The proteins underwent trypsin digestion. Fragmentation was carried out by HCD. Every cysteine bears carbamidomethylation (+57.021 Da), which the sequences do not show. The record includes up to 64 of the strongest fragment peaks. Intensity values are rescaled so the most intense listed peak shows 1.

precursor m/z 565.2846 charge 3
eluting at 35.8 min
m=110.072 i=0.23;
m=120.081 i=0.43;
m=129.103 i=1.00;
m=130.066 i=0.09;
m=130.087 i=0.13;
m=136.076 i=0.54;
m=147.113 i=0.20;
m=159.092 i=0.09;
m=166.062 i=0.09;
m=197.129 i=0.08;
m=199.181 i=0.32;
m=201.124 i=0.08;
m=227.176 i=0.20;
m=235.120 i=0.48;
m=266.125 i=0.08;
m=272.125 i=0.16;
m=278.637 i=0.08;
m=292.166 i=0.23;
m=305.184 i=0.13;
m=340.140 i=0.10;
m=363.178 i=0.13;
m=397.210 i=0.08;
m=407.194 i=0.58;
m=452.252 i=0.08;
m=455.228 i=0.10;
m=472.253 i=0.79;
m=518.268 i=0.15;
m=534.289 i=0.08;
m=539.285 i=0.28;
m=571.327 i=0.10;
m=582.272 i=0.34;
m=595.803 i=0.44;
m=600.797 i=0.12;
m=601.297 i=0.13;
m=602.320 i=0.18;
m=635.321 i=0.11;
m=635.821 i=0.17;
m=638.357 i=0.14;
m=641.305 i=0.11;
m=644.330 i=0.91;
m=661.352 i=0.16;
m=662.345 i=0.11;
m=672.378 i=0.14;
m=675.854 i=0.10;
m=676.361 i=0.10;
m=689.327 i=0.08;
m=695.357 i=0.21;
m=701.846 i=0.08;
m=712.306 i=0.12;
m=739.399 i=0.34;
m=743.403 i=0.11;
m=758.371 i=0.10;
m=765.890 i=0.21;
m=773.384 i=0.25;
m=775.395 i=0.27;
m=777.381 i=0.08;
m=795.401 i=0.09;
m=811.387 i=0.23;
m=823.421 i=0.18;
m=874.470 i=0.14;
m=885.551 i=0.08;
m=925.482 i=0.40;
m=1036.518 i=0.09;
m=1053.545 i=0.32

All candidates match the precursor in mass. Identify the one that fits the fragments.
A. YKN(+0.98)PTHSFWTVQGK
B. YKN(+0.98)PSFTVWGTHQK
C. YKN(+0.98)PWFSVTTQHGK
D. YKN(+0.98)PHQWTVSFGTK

Answer D: YKN(+0.98)PHQWTVSFGTK.

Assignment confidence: almost certain, 99%
Fragment ions: 147.113 y1 +K; 305.184 y3 +GT; 452.252 y4 +F; 539.285 y5 +S; 638.357 y6 +V; 739.399 y7 +T; 925.482 y8 +W; 1053.545 y9 +Q; 595.803 y10^2 +H; 644.330 y11^2 +P; 701.846 y12^2 +N(+0.98); 765.890 y13^2 +K; 292.166 b2 +YK; 407.194 b3 +N(+0.98); 641.305 b5 +PH; 129.103 y1-H2O; 130.087 y1-NH3; 1036.518 y9-NH3; 518.268 y9-H2O^2; 635.321 y11-H2O^2; 635.821 y11-NH3^2; 201.124 internal TV; 235.120 internal PH; 266.125 internal HQ; 363.178 internal PHQ; 110.072 Imm-H; 120.081 Imm-F; 136.076 Imm-Y; 159.092 Imm-W